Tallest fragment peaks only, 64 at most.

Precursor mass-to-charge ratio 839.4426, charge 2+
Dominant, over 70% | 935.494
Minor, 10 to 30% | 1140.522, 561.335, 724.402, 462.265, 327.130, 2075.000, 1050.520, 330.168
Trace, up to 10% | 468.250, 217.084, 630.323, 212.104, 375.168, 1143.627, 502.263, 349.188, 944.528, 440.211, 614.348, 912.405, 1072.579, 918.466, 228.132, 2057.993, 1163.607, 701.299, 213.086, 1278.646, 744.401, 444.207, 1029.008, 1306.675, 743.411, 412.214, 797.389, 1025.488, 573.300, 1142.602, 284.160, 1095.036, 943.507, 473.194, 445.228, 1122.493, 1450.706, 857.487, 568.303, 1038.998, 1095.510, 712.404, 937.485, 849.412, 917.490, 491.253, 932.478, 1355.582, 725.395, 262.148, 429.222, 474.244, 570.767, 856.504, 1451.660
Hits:
* ATVTYAQSLLGAPETR, probability 0.90
Elemental formula: C73H120N20O25
Calculated mass: 1676.8733 Da
Matched intensity: 32%
Cleavages seen: 7 of 15
Peaks accounted for: 935.49 (b9), 630.32 (y6), 502.26 (y4), 918.47 (b9-NH3), 744.40 (y14-H2O++), 743.41 (y7), 573.30 (y5), 1142.60 (y11), 943.51 (y9), 917.49 (b9-H2O), 725.40 (y7-H2O), 856.50 (y8)

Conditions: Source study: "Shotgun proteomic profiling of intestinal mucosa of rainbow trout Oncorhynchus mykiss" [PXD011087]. The sample originates from Oncorhynchus mykiss. The sample: material: posterior intestinal mucosa; treatment: Yersinia ruckeri biotype 2 (A7959-11) bath exposure; time: 3 days post exposure; extract: FASP tryptic digest. Digest: trypsin. Instrument | TripleTOF 5600.